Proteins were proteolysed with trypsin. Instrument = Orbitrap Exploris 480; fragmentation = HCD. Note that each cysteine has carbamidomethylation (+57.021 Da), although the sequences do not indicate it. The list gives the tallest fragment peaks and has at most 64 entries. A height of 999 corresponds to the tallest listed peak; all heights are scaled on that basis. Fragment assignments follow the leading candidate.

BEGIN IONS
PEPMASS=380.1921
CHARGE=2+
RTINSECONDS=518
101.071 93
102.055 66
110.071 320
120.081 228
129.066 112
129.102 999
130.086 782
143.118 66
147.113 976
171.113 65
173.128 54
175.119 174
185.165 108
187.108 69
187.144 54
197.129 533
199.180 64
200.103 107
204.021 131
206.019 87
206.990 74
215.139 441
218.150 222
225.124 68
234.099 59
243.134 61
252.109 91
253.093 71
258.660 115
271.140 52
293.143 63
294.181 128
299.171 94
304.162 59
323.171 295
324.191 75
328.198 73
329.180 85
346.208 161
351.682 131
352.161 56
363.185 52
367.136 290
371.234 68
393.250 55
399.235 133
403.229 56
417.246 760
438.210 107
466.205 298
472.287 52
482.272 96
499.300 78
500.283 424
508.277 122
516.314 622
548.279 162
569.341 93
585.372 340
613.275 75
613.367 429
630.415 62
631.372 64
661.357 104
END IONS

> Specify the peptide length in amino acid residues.
Length: 7 residues.

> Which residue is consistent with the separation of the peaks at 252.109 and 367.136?
Peak-to-peak difference 115.027; matches aspartate (D), residue mass 115.027.

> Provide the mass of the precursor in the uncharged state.
A neutral mass of 758.370 Da follows from (m/z − 1.00728) × 2.

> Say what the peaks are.
147.113 y1, 294.181 y2, 393.250 y3, 508.277 y4, 323.171 y5++, 351.682 y6++, 252.109 b3, 367.136 b4, 466.205 b5, 613.275 b6, 129.102 y1-H2O, 130.086 y1-NH3, 234.099 b3-H2O, 438.210 a5, 352.161 HDV internal, 110.071 Imm-H, 120.081 Imm-F

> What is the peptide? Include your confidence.
- GGHDVFK, probability 0.99

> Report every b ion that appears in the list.
b3, b4, b5 and b6.

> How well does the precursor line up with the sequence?
That is an error of -2.0 ppm, since the calculated m/z is 380.1928.

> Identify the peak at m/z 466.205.
m/z 466.205 is identified as b5, representing the first 5 residues (GGHDV), charge 1+.